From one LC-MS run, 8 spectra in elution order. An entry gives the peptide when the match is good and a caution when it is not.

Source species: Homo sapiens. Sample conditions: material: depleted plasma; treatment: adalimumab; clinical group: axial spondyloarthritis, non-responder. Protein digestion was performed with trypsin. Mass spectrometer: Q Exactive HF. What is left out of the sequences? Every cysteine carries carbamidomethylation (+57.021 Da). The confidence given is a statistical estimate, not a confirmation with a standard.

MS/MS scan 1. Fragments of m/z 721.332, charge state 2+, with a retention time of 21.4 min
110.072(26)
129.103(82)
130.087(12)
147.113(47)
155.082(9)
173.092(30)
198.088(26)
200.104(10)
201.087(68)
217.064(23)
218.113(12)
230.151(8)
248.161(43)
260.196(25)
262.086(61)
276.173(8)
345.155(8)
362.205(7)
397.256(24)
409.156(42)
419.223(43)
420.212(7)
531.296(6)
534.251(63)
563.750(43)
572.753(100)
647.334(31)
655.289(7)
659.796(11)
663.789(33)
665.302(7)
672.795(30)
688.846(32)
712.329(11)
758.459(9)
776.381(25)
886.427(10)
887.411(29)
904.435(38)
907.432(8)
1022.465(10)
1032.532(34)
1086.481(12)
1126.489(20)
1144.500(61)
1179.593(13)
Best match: M[+15.9949]NFKQELN[+0.9840]GNTK selected as M+1 (fairly high, 90%)
Assignments: 129.103: y1-H2O; 534.251: y5; 262.086: b2; 147.113: y1; 248.161: y2; 419.223: y4; 409.156: b3; 904.435: y8; 1032.532: y9; 688.846: precursor-CH4SO++; 647.334: y6; 887.411: y8-NH3; 198.088: b2-CH4SO; 776.381: y7; 1179.593: y10; 130.087: y1-NH3; 712.329: precursor-NH3++; 886.427: y8-H2O; 1022.465: b8; 345.155: b3-CH4SO; 276.173: internal FK; 907.432: b7; 230.151: y2-H2O; 665.302: b5; 362.205: y3

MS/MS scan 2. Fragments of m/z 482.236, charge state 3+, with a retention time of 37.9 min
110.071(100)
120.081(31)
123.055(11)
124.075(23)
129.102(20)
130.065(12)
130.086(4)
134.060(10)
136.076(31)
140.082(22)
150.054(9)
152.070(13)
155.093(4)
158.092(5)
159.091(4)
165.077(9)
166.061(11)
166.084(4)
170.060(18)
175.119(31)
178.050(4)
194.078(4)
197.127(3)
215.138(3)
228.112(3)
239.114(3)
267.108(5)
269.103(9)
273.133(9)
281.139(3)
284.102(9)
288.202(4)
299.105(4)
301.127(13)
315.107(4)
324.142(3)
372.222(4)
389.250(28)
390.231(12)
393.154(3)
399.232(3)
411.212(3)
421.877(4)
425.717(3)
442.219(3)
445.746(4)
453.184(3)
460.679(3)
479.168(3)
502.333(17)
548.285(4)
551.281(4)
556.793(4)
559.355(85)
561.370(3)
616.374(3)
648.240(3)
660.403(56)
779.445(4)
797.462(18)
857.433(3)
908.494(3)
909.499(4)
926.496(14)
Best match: YHW[+31.9898]EHTGLTLR (fairly high, 90%)
Assignments: 110.071: immonium H; 559.355: y5; 660.403: y6; 136.076: immonium Y; 175.119: y1; 389.250: y3; 797.462: y7; 502.333: y4; 926.496: y8; 301.127: b2; 390.231: y7-H2O++; 273.133: a2; 267.108: internal EH; 158.092: y1-NH3; 159.091: immonium W; 288.202: y2; 779.445: y7-H2O; 372.222: y3-NH3; 399.232: y7++; 215.138: internal LT; 197.127: internal LT-H2O; 239.114: internal HT; 393.154: b5++; 908.494: y8-H2O; 648.240: b4

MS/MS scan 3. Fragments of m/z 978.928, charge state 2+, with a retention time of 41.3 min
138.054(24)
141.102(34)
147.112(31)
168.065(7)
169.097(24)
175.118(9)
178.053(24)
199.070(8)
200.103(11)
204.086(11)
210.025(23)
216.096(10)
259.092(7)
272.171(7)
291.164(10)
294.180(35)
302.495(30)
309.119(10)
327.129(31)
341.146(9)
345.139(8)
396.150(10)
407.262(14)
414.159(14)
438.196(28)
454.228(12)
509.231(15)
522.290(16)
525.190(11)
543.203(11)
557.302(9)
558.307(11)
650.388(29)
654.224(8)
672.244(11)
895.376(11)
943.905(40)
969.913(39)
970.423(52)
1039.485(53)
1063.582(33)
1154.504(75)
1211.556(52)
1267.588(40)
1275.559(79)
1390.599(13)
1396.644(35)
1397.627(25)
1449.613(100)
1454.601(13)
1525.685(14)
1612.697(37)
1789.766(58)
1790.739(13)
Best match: ESQSEEIDCNDKDLFK (high, 99%)
Assignments: 1154.504: y9; 1039.485: y8; 970.423: precursor-NH3++; 1267.588: y10; 969.913: precursor-H2O++; 1612.697: y13; 294.180: y2; 1396.644: y11; 327.129: b3-H2O; 147.112: y1; 650.388: y5; 522.290: y4; 407.262: y3; 414.159: b4-H2O; 1525.685: y12; 543.203: b5-H2O; 672.244: b6-H2O; 216.096: internal SQ; 345.139: b3; 199.070: b2-H2O; 259.092: internal EE

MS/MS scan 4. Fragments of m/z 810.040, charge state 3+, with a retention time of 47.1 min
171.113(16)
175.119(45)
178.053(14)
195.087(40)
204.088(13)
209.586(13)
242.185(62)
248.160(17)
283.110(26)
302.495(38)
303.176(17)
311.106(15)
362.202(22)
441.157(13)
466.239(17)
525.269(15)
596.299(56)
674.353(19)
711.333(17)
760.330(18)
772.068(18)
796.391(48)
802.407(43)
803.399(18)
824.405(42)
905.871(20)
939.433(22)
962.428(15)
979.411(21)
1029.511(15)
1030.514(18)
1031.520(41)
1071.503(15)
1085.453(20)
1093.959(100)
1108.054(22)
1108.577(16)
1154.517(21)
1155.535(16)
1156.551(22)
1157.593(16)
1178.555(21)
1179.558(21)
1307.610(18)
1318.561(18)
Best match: LKTQFNNNEYSQDLDAYNTK plus a sodium ion in place of a proton (+21.982 Da), site not determined (fairly high, 90%)
Assignments: 1093.959: y18++; 242.185: b2; 596.299: y5; 824.405: y7; 362.202: y3; 939.433: y8; 979.411: y16++; 1154.517: y10; 1085.453: y18-NH3++; 905.871: y15++; 248.160: y2; 711.333: y6; 525.269: y4

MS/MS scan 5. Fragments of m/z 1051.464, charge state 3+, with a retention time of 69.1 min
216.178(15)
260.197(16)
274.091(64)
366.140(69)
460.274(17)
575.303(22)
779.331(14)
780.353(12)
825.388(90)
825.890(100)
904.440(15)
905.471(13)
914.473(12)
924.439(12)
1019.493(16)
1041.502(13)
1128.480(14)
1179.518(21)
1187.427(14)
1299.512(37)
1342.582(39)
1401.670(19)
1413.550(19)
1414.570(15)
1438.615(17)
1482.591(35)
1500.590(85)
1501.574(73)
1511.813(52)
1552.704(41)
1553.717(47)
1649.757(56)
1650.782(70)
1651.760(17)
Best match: STVNEKPKYAEISSDEDNDSDEAFESSR selected as M+3 (very low, 20%); else STVN[+0.9840]EKPKYAEISSDEDNDSDEAFESSR selected as M+2 (very low, 5%)
Assignments, taking the likeliest candidate: 825.388: y7; 1500.590: y13; 1482.591: y13-H2O

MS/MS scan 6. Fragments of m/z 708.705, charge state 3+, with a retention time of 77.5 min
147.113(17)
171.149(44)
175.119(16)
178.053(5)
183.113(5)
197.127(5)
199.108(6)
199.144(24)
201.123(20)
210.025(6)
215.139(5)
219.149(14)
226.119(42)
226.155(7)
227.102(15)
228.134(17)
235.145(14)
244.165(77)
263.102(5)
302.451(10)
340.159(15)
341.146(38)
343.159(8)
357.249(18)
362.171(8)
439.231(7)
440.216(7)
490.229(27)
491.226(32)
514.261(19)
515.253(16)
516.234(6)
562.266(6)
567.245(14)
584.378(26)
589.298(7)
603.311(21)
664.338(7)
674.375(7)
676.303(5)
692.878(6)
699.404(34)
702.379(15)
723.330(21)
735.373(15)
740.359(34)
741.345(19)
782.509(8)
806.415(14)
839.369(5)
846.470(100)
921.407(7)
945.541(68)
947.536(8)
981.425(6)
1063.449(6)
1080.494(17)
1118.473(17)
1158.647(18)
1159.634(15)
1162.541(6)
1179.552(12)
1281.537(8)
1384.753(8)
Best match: VVNNSPQ[+0.9840]PQN[+0.9840]VVFDVQIPK (very low, 25%); else VVNNSPQ[+0.9840]PQ[+0.9840]NVVFDVQIPK (very low, 25%); else VVNN[+0.9840]SPQPQN[+0.9840]VVFDVQIPK (very low, 15%); else VVNN[+0.9840]SPQPQ[+0.9840]NVVFDVQIPK (very low, 10%)
Assignments, taking the likeliest candidate: 846.470: y7; 244.165: y2; 945.541: y8; 171.149: a2; 226.119: internal PQ; 341.146: internal PQN[+0.9840]; 740.359: b7; 699.404: y6; 490.229: internal FDVQ; 584.378: y5; 199.144: b2; 723.330: b7-NH3; 514.261: b5; 357.249: y3; 1080.494: b10; 147.113: y1; 228.134: internal VQ; 227.102: internal PQ[+0.9840]; 1159.634: y10; 1179.552: b11; 1384.753: y12; 362.171: internal VFD; 343.159: internal QN[+0.9840]V; 440.216: internal PQN[+0.9840]V; 226.155: y2-H2O; 1162.541: b11-NH3; 199.108: internal PQ[+0.9840]-CO; 692.878: y12++; 263.102: internal FD

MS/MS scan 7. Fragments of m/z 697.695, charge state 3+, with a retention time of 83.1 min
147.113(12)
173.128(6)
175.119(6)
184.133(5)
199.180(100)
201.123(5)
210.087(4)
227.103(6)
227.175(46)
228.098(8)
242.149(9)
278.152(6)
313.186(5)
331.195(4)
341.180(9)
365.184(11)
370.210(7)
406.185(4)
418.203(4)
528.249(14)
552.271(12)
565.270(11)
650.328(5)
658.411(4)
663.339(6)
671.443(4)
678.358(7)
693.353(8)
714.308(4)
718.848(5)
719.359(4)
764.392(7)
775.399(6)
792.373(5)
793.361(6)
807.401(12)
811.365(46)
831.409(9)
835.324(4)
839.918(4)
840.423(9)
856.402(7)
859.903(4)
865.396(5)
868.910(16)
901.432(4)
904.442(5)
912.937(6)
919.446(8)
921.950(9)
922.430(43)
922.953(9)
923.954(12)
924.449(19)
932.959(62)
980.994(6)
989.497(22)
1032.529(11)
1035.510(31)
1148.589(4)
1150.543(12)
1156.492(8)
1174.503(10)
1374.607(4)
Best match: ILGEELGFASLHDLQLLGK with a calcium ion in place of two protons (+37.947 Da); the site is not settled (low, 40%)
Assignments: 199.180: a2; 932.959: y17++; 227.175: b2; 989.497: y18++; 924.449: y17-NH3++; 923.954: y17-H2O++; 807.401: y7-NH3; 147.113: y1; 831.409: b15++; 242.149: internal LQ; 775.399: y14++; 980.994: y18-NH3++; 173.128: internal SL-CO; 904.442: y16++; 201.123: internal SL; 671.443: y6; 839.918: y15++

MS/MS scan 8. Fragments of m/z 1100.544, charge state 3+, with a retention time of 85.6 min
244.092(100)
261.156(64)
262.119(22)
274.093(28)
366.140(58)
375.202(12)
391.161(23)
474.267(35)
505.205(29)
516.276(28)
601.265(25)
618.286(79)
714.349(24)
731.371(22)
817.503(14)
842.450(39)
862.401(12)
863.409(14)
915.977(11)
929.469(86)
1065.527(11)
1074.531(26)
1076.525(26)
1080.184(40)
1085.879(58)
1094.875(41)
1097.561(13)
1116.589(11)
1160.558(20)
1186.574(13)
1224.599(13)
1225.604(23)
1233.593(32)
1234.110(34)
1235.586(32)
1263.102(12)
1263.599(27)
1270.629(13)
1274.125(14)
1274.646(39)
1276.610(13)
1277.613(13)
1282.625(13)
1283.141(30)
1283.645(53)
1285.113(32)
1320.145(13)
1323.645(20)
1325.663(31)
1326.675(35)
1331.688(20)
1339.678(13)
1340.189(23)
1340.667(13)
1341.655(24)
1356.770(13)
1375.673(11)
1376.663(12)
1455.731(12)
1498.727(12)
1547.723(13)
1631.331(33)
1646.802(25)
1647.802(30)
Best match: DQFNLIVFSTEATQWRPSLVPASAENVNK with a potassium ion in place of a proton (+37.956 Da) (unlocalised) (low, 40%)
Assignments: 244.092: b2; 929.469: y9; 618.286: b5; 261.156: y2; 1094.875: precursor-NH3+++; 474.267: y4; 1285.113: y23++; 1235.586: y22++; 505.205: b4; 601.265: b5-NH3; 714.349: b6-NH3; 1341.655: y24++; 391.161: b3; 1225.604: b21-H2O++; 731.371: b6; 1276.610: y23-NH3++; 375.202: internal FNL